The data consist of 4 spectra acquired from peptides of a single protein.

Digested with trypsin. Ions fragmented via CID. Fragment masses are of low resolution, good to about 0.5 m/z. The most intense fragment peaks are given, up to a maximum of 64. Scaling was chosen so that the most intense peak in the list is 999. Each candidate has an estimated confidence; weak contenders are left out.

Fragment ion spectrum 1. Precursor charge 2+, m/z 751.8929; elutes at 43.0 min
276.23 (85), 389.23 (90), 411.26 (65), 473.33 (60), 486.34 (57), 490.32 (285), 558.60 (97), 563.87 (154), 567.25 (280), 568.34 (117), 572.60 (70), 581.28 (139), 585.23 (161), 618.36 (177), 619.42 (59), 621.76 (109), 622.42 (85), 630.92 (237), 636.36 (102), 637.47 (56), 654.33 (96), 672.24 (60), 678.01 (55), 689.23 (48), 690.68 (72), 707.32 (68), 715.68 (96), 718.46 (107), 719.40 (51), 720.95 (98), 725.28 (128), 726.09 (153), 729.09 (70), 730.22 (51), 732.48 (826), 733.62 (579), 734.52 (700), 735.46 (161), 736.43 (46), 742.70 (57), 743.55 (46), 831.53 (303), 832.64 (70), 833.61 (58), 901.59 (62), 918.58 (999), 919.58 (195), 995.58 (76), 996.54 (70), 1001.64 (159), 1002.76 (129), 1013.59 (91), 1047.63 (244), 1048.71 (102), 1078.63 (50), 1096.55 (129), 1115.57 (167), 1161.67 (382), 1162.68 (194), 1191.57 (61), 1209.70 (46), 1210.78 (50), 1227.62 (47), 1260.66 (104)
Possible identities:
  ELVNESVNQTLTR - 99%
Annotated peaks: 918.58 is y8, 732.48 is y6, 1161.67 is y10, 831.53 is y7, 490.32 is y4, 567.25 is b5-H2O, 1047.63 is y9, 630.92 is y11²⁺, 919.58 is y8 isotope, 1162.68 is y10 isotope, 618.36 is y5, 585.23 is b5, 581.28 is y10²⁺, 1096.55 is b10-H2O, 1260.66 is y11, 1048.71 is y9 isotope, 654.33 is b6-H2O, 1013.59 is b9, 389.23 is y3, 276.23 is y2, 995.58 is b9-H2O, 832.64 is y7 isotope, 901.59 is y8-NH3, 672.24 is b6, 473.33 is y4-NH3, 619.42 is y5 isotope, 1210.78 is b11-NH3, 1227.62 is b11, 1209.70 is b11-H2O

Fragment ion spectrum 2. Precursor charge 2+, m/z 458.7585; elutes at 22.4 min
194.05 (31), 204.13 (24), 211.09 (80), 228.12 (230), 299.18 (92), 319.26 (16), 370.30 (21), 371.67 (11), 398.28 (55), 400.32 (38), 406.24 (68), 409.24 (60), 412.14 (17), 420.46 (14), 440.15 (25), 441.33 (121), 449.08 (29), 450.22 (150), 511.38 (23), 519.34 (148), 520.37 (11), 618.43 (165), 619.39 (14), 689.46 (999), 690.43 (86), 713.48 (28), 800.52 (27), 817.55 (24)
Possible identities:
  VQAVISDGK - 99%
Annotated peaks: 689.46 is y7, 228.12 is b2, 618.43 is y6, 519.34 is y5, 299.18 is b3, 690.43 is y7 isotope, 211.09 is b2-NH3, 406.24 is y4, 409.24 is y8²⁺, 398.28 is b4, 400.32 is y8-H2O²⁺, 713.48 is b7, 800.52 is y8-NH3, 817.55 is y8, 204.13 is y2, 511.38 is b5, 370.30 is a4, 319.26 is y3, 619.39 is y6 isotope, 520.37 is y5 isotope

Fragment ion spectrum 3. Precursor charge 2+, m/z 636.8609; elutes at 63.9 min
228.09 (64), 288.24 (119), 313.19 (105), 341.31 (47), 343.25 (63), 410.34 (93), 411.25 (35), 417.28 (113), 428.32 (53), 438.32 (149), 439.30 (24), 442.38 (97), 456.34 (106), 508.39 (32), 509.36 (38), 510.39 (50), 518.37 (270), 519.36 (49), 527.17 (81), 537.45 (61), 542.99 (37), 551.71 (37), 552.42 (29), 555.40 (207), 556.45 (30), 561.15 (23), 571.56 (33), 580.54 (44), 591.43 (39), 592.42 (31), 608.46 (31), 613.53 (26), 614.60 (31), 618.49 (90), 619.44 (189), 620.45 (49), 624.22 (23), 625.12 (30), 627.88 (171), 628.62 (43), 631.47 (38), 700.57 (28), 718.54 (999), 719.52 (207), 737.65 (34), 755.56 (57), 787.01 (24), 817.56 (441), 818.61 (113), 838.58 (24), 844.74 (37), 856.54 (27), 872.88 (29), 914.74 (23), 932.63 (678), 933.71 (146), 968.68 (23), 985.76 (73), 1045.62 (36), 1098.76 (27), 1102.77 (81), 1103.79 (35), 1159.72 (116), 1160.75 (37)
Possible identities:
  IGGLDVSLTELR - 99%
Annotated peaks: 718.54 is y6, 932.63 is y8, 817.56 is y7, 518.37 is y4, 555.40 is b6, 719.52 is y6 isotope, 627.88 is prec-H2O²⁺, 438.32 is b5-H2O, 933.71 is y8 isotope, 288.24 is y2, 1159.72 is y11, 818.61 is y7 isotope, 417.28 is y3, 456.34 is b5, 1102.77 is y10, 228.09 is b3, 537.45 is b6-H2O, 755.56 is b8, 428.32 is a5, 519.36 is y4 isotope, 341.31 is b4, 580.54 is y11²⁺, 631.47 is y5, 1160.75 is y11 isotope, 1045.62 is y9, 1103.79 is y10 isotope, 556.45 is b6 isotope, 700.57 is y6-H2O, 856.54 is b9, 1098.76 is b11, 613.53 is y5-H2O, 838.58 is b9-H2O

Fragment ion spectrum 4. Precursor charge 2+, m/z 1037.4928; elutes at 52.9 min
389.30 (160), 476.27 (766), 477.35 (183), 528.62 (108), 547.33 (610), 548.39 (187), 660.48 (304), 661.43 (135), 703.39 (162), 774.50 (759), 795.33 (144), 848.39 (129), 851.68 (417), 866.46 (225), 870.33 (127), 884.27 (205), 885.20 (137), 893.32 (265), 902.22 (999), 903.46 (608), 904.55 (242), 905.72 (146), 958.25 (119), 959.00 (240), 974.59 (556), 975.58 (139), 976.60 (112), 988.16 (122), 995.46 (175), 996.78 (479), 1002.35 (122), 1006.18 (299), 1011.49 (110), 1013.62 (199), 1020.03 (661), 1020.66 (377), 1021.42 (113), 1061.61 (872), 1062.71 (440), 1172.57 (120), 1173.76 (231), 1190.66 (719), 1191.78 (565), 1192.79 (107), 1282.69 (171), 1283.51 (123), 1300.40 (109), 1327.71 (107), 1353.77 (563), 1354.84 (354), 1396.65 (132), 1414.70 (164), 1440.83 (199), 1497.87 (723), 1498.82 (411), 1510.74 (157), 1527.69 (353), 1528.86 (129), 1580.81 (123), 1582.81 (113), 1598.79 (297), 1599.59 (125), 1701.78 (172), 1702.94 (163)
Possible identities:
  ASITGM(+15.99)GSYESAENLASTIR - 99%
Annotated peaks: 902.22 is y17²⁺, 1061.61 is y10, 476.27 is y4, 774.50 is y7, 1497.87 is y14, 1190.66 is y11, 547.33 is y5, 1191.78 is y11 isotope, 1353.77 is y12, 974.59 is y9, 1062.71 is y10 isotope, 851.68 is y16²⁺, 1498.82 is y14 isotope, 1354.84 is y12 isotope, 1527.69 is b15, 660.48 is y6, 1598.79 is b16, 866.46 is b9-H2O, 1013.62 is b10, 1440.83 is y13, 548.39 is y5 isotope, 477.35 is y4 isotope, 995.46 is b10-H2O, 1701.78 is y16, 1414.70 is b14, 1702.94 is y16 isotope, 703.39 is b8-H2O, 389.30 is y3, 1510.74 is b15-NH3, 975.58 is y9 isotope, 661.43 is y6 isotope, 1396.65 is b14-H2O, 1528.86 is b15 isotope, 1599.59 is b16 isotope, 1580.81 is b16-H2O

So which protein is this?
Multifunctional fusion protein (secD, A0A1M6EX27, Butyrivibrio fibrisolvens).

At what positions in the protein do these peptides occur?
VQAVISDGK (227-235), ASITGMGSYESAENLASTIR (236-255), IGGLDVSLTELR (256-267), ELVNESVNQTLTR (686-698).

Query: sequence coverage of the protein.
Coverage by residue: 54 of 758 (7%).